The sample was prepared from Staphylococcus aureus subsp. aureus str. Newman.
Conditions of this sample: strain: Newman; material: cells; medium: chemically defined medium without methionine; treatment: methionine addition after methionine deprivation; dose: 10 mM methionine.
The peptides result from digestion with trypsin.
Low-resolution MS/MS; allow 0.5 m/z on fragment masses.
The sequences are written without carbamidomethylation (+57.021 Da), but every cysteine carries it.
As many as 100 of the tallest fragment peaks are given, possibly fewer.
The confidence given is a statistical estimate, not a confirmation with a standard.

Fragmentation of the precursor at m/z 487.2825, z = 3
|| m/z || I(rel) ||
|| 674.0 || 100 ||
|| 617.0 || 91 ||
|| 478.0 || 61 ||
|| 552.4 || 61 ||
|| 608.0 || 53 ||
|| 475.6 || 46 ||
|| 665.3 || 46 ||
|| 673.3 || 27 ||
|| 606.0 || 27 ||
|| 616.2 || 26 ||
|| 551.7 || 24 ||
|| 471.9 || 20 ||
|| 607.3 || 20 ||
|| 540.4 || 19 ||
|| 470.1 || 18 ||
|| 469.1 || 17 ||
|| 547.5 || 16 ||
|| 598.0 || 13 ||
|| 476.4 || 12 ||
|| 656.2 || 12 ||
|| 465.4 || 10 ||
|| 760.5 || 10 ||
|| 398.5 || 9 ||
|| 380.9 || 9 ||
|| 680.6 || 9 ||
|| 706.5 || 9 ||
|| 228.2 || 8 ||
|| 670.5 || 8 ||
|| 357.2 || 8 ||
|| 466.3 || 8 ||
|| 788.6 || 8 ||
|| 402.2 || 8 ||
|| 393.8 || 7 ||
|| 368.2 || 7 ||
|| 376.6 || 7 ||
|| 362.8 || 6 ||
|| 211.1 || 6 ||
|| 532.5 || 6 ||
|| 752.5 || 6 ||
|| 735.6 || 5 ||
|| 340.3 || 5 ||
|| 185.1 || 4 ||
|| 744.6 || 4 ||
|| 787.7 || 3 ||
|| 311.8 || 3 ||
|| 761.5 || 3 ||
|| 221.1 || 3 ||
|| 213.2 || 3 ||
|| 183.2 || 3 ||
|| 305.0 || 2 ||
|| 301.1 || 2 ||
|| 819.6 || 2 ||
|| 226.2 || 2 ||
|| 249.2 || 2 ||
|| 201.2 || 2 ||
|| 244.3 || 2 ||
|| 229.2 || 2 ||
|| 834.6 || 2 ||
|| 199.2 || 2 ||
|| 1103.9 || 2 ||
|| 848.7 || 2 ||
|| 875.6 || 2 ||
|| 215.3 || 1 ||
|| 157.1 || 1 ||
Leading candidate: INEPGTIIETTK(+8.01)K(+8.01) (0.99)
Chemical formula: C51[13C]12H110N12[15N]4O22 | Calculated monoisotopic mass: 1458.8265 Da | Precursor error: -0.5 ppm | Matched intensity: 42% | Source protein: Methionyl-tRNA formyltransferase (fmt, A6QGB6) | Position in protein: 255-267 | Species: Staphylococcus aureus | Residues the ladder does not order: P4-G5, T6-I7, I8-K13
Matched peaks: 735.6: y6 | 368.2: y6++ | 475.6: y8++ | 552.4: y10++ | 617.0: y11++ | 674.0: y12++ | 228.2: b2 | 357.2: b3 | 608.0: y11-H2O++ | 211.1: b2-NH3